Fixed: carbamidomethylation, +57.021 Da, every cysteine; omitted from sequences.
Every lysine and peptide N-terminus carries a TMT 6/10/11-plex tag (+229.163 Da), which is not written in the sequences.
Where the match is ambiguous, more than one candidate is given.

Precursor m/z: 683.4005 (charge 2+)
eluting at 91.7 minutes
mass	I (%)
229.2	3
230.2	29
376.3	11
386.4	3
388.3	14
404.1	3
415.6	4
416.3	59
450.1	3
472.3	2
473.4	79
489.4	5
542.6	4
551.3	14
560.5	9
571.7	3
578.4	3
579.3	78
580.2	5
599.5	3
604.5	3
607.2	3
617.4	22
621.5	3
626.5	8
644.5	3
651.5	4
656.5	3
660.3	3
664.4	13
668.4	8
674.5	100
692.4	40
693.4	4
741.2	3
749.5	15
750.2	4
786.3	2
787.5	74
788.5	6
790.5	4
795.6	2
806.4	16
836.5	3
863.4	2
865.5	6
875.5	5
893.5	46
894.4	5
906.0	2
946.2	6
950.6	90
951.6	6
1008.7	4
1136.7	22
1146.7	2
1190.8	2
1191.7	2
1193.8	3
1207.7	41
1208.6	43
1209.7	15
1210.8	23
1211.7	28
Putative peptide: WYLGGSPK - 99%
Calculated mass: 1364.7858 Da; Error: +0.5 ppm; Cleavages seen: 7 of 7; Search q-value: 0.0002; Neutral mass: 1364.786 Da
Assignments: 376.3 = y1 +K; 473.4 = y2 +P; 560.5 = y3 +S; 617.4 = y4 +G; 787.5 = y6 +LG; 950.6 = y7 +Y; 416.3 = b1 +W; 579.3 = b2 +Y; 692.4 = b3 +L; 749.5 = b4 +G; 806.4 = b5 +G; 893.5 = b6 +S; 599.5 = y4-H2O; 656.5 = y5-H2O; 875.5 = b6-H2O; 388.3 = a1; 551.3 = a2; 664.4 = a3; 865.5 = a6; 580.2 = b2 isotope; 693.4 = b3 isotope; 894.4 = b6 isotope; 951.6 = y7 isotope

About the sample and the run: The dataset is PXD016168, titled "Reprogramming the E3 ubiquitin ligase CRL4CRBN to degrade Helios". Material from Homo sapiens was analysed. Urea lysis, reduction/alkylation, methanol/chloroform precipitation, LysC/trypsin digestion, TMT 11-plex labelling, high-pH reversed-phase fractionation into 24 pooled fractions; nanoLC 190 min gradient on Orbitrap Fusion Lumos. Experimental condition: run type: fraction series; strain: Jurkat; material: cells; health: T-cell acute lymphoblastic leukemia cell line; time: 4 hours; tmt channels: vehicle (DMSO) x3, ALV1 1 µM, ALV2 1 µM; fraction: 23. The peptides result from digestion with trypsin. The instrument in this experiment was Orbitrap Fusion Lumos; ions were fragmented by CID. MS2 resolution: low (0.5 m/z tolerance).